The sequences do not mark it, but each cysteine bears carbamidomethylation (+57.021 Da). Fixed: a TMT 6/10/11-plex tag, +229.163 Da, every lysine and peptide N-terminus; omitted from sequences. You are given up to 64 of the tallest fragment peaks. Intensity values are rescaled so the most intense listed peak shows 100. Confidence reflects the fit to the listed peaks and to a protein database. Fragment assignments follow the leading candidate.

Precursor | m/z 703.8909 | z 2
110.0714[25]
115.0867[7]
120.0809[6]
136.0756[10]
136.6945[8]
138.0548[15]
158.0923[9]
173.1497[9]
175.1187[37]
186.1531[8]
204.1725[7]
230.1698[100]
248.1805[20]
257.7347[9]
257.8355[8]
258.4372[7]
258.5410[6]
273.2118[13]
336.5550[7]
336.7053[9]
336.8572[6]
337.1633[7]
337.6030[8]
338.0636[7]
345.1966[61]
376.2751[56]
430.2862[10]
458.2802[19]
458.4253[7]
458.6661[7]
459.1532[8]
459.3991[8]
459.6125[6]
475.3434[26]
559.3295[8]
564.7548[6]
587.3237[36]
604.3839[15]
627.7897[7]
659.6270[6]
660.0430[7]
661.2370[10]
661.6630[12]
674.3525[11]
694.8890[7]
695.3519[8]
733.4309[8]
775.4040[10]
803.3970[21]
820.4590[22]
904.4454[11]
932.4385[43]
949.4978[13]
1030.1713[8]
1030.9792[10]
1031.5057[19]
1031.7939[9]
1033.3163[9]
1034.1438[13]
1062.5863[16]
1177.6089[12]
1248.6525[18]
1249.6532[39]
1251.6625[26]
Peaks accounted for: y1 +K (376.2751); y2 +V (475.3434); y3 +E (604.3839); y4 +E (733.4309); y5 +S (820.4590); y6 +E (949.4978); y7 +L (1062.5863); b1 +D (345.1966); b2 +L (458.2802); b3 +E (587.3237); b4 +S (674.3525); b5 +E (803.3970); b6 +E (932.4385); b7 +V (1031.5057); a2 (430.2862); a3 (559.3295); a5 (775.4040); a6 (904.4454); precursor-H2O++ (694.8890); tag ion (230.1698)
Top hit: DLESEEVK
How sure: very high
PTMs: only the fixed ones; Molecular formula: C55[13C]8H105N11[15N]2O22; Calculated monoisotopic mass: 1405.7706 Da; Share of listed intensity explained: 51%; Backbone bonds with an ion: 7 of 7; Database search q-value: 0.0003; Protein: Beta-retroviral matrix protein domain-containing protein (6720473M11Rik, Q9CRM2); Residues: 132-139; Neutral mass: 1405.767 Da; Order taken from the database: none

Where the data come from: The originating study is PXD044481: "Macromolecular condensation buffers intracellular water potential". The biological source of the sample is Mus musculus. Sample conditions: material: primary lung fibroblasts; tmt channels: control, hypoosmotic, hyperosmotic, low temperature, high temperature (duplicates) mixed in one run. Proteolytic enzyme: trypsin. Mass spectrometer Q Exactive, fragmentation HCD.